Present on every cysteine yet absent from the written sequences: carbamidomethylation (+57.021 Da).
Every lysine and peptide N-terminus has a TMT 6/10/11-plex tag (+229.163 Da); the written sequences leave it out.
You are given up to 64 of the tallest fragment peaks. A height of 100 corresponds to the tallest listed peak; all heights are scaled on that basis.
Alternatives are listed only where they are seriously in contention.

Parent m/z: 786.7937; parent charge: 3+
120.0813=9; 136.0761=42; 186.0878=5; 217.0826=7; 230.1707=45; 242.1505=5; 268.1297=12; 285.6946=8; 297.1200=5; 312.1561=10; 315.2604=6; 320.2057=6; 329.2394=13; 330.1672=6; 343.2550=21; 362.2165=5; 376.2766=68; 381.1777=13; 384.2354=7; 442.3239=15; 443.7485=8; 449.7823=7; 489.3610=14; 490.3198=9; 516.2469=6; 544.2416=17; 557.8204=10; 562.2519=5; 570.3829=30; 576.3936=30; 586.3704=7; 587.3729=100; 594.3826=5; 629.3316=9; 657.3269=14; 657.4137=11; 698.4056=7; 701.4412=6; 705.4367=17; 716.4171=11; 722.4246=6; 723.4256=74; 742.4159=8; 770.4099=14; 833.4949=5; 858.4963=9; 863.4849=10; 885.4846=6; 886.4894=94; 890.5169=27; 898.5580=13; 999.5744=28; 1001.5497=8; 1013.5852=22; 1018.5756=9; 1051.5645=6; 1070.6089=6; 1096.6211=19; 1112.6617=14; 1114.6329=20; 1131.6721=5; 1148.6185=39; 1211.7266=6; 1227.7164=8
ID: VLQSQLDTLLQGQESIK
Confidence: confident
Elemental formula: C98[13C]8H182N24[15N]2O33 | Theoretical neutral mass: 2357.3572 Da | Error: +0.9 ppm | Intensity explained: 47% | Bond coverage: 15 of 16 | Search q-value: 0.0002
Annotated peaks:
120.0813=9 "n/a"; 136.0761=42 "n/a"; 186.0878=5 "int QG"; 217.0826=7 "int DT"; 230.1707=45 "cleaved tag"; 242.1505=5 "int LQ"; 268.1297=12 "n/a"; 285.6946=8 "n/a"; 297.1200=5 "n/a"; 312.1561=10 "int LDT-18"; 315.2604=6 "n/a"; 320.2057=6 "n/a"; 329.2394=13 "b1"; 330.1672=6 "int LDT"; 343.2550=21 "n/a"; 362.2165=5 "n/a"; 376.2766=68 "y1"; 381.1777=13 "n/a"; 384.2354=7 "n/a"; 442.3239=15 "b2"; 443.7485=8 "n/a"; 449.7823=7 "n/a"; 489.3610=14 "y2"; 490.3198=9 "n/a"; 516.2469=6 "n/a"; 544.2416=17 "n/a"; 557.8204=10 "y8-17^2"; 562.2519=5 "n/a"; 570.3829=30 "b3"; 576.3936=30 "y3"; 586.3704=7 "n/a"; 587.3729=100 "n/a"; 594.3826=5 "n/a"; 629.3316=9 "n/a"; 657.3269=14 "n/a"; 657.4137=11 "b4"; 698.4056=7 "n/a"; 701.4412=6 "n/a"; 705.4367=17 "y4"; 716.4171=11 "n/a"; 722.4246=6 "n/a"; 723.4256=74 "n/a"; 742.4159=8 "n/a"; 770.4099=14 "n/a"; 833.4949=5 "y5"; 858.4963=9 "n/a"; 863.4849=10 "n/a"; 885.4846=6 "n/a"; 886.4894=94 "y14-17^2"; 890.5169=27 "y6"; 898.5580=13 "b6"; 999.5744=28 "n/a"; 1001.5497=8 "y7-17"; 1013.5852=22 "b7"; 1018.5756=9 "y7"; 1051.5645=6 "n/a"; 1070.6089=6 "n/a"; 1096.6211=19 "b8-18"; 1112.6617=14 "n/a"; 1114.6329=20 "b8"; 1131.6721=5 "n/a"; 1148.6185=39 "n/a"; 1211.7266=6 "n/a"; 1227.7164=8 "b9"
Looks chimeric with: LPPGEYILVPSTFEPNK/3 at m/z 787.12, with y2 at 490.3198, y3 at 587.3729, b4 at 594.3826, y4 at 716.4171, b5 at 723.4256, y5 at 863.4849, b7 at 999.5744, y7 at 1051.5645, b8 at 1112.6617, y8 at 1148.6185, b9 at 1211.7266

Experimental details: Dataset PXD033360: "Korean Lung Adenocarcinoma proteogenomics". The sample was obtained from Homo sapiens. Recorded for this sample: material: lung tissue; clinical group: never-smoker lung adenocarcinoma without EGFR or ALK alteration; extract: tryptic peptides, high-pH reversed-phase fraction, global proteome; fraction: 10. The proteins had been digested by trypsin. Setup: Q Exactive, HCD.